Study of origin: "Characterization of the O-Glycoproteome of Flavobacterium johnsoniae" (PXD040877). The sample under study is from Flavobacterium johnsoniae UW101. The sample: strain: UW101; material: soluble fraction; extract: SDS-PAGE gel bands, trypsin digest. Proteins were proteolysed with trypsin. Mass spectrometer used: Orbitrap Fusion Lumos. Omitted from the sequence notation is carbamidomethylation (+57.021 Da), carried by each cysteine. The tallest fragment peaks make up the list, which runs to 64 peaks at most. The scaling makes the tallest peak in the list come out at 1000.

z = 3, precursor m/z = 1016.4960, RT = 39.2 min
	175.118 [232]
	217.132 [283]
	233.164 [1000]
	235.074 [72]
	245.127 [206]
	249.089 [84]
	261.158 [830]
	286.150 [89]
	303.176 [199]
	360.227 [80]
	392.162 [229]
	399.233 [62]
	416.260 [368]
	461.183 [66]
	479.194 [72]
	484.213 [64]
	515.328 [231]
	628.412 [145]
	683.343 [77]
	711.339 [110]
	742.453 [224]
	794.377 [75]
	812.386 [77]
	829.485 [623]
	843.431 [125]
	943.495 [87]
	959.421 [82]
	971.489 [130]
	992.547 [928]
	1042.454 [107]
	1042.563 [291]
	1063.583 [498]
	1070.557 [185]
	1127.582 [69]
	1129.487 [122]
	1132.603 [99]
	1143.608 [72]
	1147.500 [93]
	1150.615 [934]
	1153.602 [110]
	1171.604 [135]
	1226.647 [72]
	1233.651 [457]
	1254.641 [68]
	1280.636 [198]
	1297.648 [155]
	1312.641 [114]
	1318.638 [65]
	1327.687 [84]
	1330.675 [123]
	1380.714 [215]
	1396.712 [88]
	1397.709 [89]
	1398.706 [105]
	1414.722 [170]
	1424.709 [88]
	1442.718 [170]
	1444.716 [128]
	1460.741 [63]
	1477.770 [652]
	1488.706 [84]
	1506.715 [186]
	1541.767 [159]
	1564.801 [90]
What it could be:
1) FIVPDRDQVTM[+15.9949]TSPFM[+15.9949]SAYSNLVIQR | 99%
Molecular formula: C134H211N35O42S2; Calculated monoisotopic mass: 3046.4892 Da; Explained intensity: 85%; Protein: Malate synthase (Fjoh_1738, A5FJ45); Residues: 302-327; Precursor neutral mass: 3046.466 Da
Marked peaks:
	175.118 [232] [y1]
	217.132 [283] [int. PF-CO]
	233.164 [1000] [a2]
	235.074 [72] [int. M[+15.9949]S]
	245.127 [206] [int. PF]
	249.089 [84] [int. TM[+15.9949]]
	261.158 [830] [b2]
	286.150 [89] [y2-NH3]
	303.176 [199] [y2]
	360.227 [80] [b3]
	392.162 [229] [int. PFM[+15.9949]]
	399.233 [62] [y3-NH3]
	416.260 [368] [y3]
	461.183 [66] [n/a]
	479.194 [72] [int. SPFM[+15.9949]]
	484.213 [64] [int. PDRD]
	515.328 [231] [y4]
	628.412 [145] [y5]
	683.343 [77] [n/a]
	711.339 [110] [int. PDRDQV]
	742.453 [224] [y6]
	794.377 [75] [n/a]
	812.386 [77] [n/a]
	829.485 [623] [y7]
	843.431 [125] [b7]
	943.495 [87] [a8]
	959.421 [82] [n/a]
	971.489 [130] [b8]
	992.547 [928] [y8]
	1042.454 [107] [n/a]
	1042.563 [291] [a9]
	1063.583 [498] [y9]
	1070.557 [185] [b9]
	1127.582 [69] [n/a]
	1129.487 [122] [n/a]
	1132.603 [99] [y10-H2O]
	1143.608 [72] [a10]
	1147.500 [93] [n/a]
	1150.615 [934] [y10]
	1153.602 [110] [b10-H2O]
	1171.604 [135] [b10]
	1226.647 [72] [n/a]
	1233.651 [457] [y11-CH4SO]
	1254.641 [68] [b11-CH4SO]
	1280.636 [198] [n/a]
	1297.648 [155] [y11]
	1312.641 [114] [n/a]
	1318.638 [65] [b11]
	1327.687 [84] [n/a]
	1330.675 [123] [n/a]
	1380.714 [215] [y12-CH4SO]
	1396.712 [88] [n/a]
	1397.709 [89] [n/a]
	1398.706 [105] [n/a]
	1414.722 [170] [n/a]
	1424.709 [88] [n/a]
	1442.718 [170] [b13-CH4SO]
	1444.716 [128] [y12]
	1460.741 [63] [n/a]
	1477.770 [652] [y13-CH4SO]
	1488.706 [84] [b13-H2O]
	1506.715 [186] [b13]
	1541.767 [159] [y13]
	1564.801 [90] [y14-CH4SO]